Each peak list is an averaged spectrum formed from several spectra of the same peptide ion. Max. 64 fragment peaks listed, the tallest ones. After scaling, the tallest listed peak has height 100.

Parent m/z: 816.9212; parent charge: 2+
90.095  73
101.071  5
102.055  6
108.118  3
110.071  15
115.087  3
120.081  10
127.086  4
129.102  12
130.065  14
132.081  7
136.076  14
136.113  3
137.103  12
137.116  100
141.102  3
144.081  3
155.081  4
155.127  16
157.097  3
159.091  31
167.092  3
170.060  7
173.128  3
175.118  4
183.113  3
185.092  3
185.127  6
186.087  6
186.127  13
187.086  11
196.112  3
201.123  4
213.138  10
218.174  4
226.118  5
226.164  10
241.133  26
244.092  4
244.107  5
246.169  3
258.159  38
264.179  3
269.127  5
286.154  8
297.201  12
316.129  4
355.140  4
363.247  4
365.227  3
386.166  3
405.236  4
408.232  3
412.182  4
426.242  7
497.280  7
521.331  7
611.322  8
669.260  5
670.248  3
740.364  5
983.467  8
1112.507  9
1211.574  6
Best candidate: WVK[Label:13C(6)15N(2)]VEGWENAEAAK[Label:13C(6)15N(2)]
Posterior probability: 99%
Theoretical neutral mass: 1631.8279 Da
Explained intensity: 46%
Backbone bonds with an ion: 11 of 13
Protein match: Inorganic pyrophosphatase (ppa, P0A7A9)
Location: 150-163
Protein's organism: Escherichia coli
Order not shown by the fragments: W1-V2, G6-W7
Peak identities:
- y(1), 155.127
- y(2), 226.164
- y(3), 297.201
- y(4), 426.242
- y(5), 497.280
- y(6), 611.322
- y(7), 740.364
- y(9), 983.467
- y(10), 1112.507
- y(11), 1211.574
- b(2), 286.154
- b(4), 521.331
- y(1)-H2O, 137.116
- y(4)-H2O, 408.232
- b(3)-NH3, 405.236
- a(2), 258.159
- K[Label:13C(6)15N(2)]VE internal, 365.227
- NAEA internal, 386.166
- imm. E, 102.055
- imm. W, 159.091

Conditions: This one is from Escherichia coli. The technique used to fragment the peptides was HCD.